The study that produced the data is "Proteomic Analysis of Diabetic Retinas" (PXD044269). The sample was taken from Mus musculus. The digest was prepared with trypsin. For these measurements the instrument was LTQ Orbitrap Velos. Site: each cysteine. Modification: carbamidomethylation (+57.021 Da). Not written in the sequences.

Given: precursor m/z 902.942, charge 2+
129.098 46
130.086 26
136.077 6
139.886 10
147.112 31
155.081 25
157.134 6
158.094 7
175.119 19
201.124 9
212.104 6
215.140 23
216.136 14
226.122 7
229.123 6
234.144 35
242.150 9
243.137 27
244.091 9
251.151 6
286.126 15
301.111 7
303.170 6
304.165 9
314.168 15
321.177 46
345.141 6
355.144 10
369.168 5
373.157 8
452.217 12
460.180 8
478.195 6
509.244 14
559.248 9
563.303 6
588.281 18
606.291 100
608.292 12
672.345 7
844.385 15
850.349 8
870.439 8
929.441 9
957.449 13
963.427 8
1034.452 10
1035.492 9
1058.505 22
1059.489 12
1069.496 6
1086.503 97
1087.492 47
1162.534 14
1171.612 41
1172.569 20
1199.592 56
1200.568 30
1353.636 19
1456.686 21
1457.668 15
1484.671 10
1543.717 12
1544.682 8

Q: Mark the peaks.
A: [(147.11, "y1"), (234.14, "y2"), (321.18, "y3"), (452.22, "y4"), (509.24, "y5"), (606.29, "y6"), (243.14, "b2"), (314.17, "b3"), (870.44, "b8"), (957.45, "b9"), (1086.50, "b10"), (1199.59, "b11"), (130.09, "y1-NH3"), (216.14, "y2-H2O"), (303.17, "y3-H2O"), (588.28, "y6-H2O"), (215.14, "a2"), (1058.51, "a10"), (155.08, "int(PG)")]

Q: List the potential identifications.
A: LEAVDREGSELPGMSSK
Probability correct: 0.99
Other possibilities: none

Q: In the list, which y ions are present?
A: y1, y2, y3, y4, y5 and y6.

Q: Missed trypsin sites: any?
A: 1, namely after R6.

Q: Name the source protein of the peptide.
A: Interphotoreceptor matrix proteoglycan 1 (Impg1, Q8R1W8), residues 419 to 435.

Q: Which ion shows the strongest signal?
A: That peak, m/z 606.291, is y6: the last 6 residues (PGMSSK), charge 1+.